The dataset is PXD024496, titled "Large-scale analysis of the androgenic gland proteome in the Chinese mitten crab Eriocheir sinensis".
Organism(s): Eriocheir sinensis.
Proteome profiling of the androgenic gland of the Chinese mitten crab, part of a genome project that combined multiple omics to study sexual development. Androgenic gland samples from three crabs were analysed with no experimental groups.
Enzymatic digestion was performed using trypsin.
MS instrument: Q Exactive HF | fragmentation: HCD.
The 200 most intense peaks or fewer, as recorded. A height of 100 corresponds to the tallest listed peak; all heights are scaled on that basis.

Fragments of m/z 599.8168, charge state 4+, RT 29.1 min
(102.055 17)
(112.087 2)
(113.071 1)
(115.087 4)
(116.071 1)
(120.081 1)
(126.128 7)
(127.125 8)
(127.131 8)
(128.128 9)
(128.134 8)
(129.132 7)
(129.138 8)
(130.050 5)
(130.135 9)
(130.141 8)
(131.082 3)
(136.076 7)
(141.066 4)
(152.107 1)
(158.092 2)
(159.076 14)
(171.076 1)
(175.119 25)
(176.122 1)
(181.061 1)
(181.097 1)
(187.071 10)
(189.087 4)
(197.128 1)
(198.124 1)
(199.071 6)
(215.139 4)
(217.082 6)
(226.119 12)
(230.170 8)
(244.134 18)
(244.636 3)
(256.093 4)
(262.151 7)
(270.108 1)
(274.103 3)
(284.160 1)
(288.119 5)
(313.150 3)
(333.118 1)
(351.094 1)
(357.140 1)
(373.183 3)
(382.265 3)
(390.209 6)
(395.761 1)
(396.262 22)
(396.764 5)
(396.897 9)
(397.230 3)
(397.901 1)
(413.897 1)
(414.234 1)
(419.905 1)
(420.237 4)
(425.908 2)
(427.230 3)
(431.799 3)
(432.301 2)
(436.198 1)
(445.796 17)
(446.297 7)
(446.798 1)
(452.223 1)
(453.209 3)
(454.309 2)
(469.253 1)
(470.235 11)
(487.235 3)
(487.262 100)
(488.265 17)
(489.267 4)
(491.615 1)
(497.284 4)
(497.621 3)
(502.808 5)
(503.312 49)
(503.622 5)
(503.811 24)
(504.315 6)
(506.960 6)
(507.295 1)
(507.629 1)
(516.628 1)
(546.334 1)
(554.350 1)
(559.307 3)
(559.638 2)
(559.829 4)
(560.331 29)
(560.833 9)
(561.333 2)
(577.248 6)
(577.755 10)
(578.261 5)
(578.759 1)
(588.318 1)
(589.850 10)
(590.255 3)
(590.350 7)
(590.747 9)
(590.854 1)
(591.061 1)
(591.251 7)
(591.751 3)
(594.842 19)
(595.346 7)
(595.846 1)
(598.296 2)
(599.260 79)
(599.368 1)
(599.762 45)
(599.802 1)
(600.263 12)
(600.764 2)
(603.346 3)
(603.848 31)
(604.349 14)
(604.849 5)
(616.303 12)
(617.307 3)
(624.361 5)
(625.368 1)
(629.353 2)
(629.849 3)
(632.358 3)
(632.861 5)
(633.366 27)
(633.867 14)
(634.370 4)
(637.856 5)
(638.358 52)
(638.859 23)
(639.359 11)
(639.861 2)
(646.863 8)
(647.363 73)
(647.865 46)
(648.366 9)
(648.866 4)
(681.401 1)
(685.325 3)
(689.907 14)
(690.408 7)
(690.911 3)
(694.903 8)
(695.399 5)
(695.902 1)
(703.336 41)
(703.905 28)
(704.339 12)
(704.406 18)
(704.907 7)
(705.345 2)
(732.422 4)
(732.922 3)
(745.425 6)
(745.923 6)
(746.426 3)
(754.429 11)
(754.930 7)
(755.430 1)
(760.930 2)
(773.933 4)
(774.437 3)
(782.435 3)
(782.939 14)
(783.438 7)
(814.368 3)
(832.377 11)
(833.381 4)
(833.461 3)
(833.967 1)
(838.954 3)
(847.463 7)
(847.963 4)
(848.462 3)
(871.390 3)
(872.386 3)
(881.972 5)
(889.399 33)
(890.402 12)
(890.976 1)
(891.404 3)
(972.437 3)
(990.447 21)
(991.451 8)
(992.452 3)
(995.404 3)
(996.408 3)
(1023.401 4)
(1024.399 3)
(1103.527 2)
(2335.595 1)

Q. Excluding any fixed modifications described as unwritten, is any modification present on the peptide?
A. Yes (a TMT 6/10/11-plex tag on the N-terminus and a TMT 6/10/11-plex tag on K3).

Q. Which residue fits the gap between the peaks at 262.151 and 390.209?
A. A residue mass of 128.059, that of glutamine (Q), matches the observed gap of 128.058.

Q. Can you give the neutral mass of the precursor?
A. In daltons, 2395.238, from (m/z − 1.00728) × 4.

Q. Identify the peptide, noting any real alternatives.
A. (+229.16)-GFK(+229.16)VDNSSLTGESEPQSR
Confidence: 0.99

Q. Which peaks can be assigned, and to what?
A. 175.119 is y(1) | 262.151 is y(2) | 390.209 is y(3) | 487.262 is y(4) | 244.134 is y(4)^2 | 616.303 is y(5) | 703.336 is y(6) | 832.377 is y(7) | 889.399 is y(8) | 990.447 is y(9) | 1103.527 is y(10) | 396.262 is b(3)^2 | 445.796 is b(4)^2 | 503.312 is b(5)^2 | 560.331 is b(6)^2 | 603.848 is b(7)^2 | 647.363 is b(8)^2 | 703.905 is b(9)^2 | 754.429 is b(10)^2 | 782.939 is b(11)^2 | 847.463 is b(12)^2 | 890.976 is b(13)^2 | 158.092 is y(1)-17 | 373.183 is y(3)-17 | 469.253 is y(4)-18 | 470.235 is y(4)-17 | 685.325 is y(6)-18 | 814.368 is y(7)-18 | 871.390 is y(8)-18 | 436.198 is y(8)-18^2 | 972.437 is y(9)-18 | 594.842 is b(7)-18^2 | 638.358 is b(8)-18^2 | 694.903 is b(9)-18^2 | 745.425 is b(10)-18^2 | 773.933 is b(11)-18^2 | 838.954 is b(12)-17^2 | 881.972 is b(13)-18^2 | 131.082 is int TG-28 | 141.066 is int TG-18 | 159.076 is int TG | 187.071 is int GE | 189.087 is int ES-28 | 197.128 is int LT-18 | 198.124 is int PQ-28 | 199.071 is int ES-18 | 215.139 is int LT | 217.082 is int ES | 226.119 is int PQ | 256.093 is int GES-18 | 270.108 is int TGE-18 | 274.103 is int GES | 288.119 is int TGE | 313.150 is int PQS | 102.055 is immonium E | 112.087 is immonium R-17 | 120.081 is immonium F | 230.170 is intact tag | 126.128 is reporter ion | 127.125 is reporter ion | 127.131 is reporter ion | 128.128 is reporter ion | 128.134 is reporter ion | 129.132 is reporter ion | 129.138 is reporter ion | 130.135 is reporter ion | 130.141 is reporter ion | 176.122 is y(1)+i | 244.636 is y(4)^2+i | 396.764 is b(3)^2+i | 446.297 is b(4)^2+i | 446.798 is b(4)^2+2i | 488.265 is y(4)+i | 489.267 is y(4)+2i | 503.811 is b(5)^2+i | 504.315 is b(5)^2+2i | 560.833 is b(6)^2+i | 561.333 is b(6)^2+2i | 595.346 is b(7)-18^2+i | 595.846 is b(7)-18^2+2i | 604.349 is b(7)^2+i | 604.849 is b(7)^2+2i | 617.307 is y(5)+i | 638.859 is b(8)-18^2+i | 639.359 is b(8)-18^2+2i | 639.861 is b(8)-18^2+3i | 647.865 is b(8)^2+i | 648.366 is b(8)^2+2i | 648.866 is b(8)^2+3i | 695.399 is b(9)-18^2+i | 695.902 is b(9)-18^2+2i | 704.339 is y(6)+i | 704.406 is b(9)^2+i | 704.907 is b(9)^2+2i | 705.345 is y(6)+2i | 745.923 is b(10)-18^2+i | 746.426 is b(10)-18^2+2i | 754.930 is b(10)^2+i | 755.430 is b(10)^2+2i | 774.437 is b(11)-18^2+i | 783.438 is b(11)^2+i | 833.381 is y(7)+i | 847.963 is b(12)^2+i | 848.462 is b(12)^2+2i | 872.386 is y(8)-18+i | 890.402 is y(8)+i | 891.404 is y(8)+2i | 991.451 is y(9)+i | 992.452 is y(9)+2i

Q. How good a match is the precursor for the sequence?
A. Computed m/z 599.8169, giving -0.2 ppm error.

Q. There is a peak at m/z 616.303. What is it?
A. The ion at m/z 616.303 is y(5), corresponding to the last 5 residues (EPQSR), charge 1+.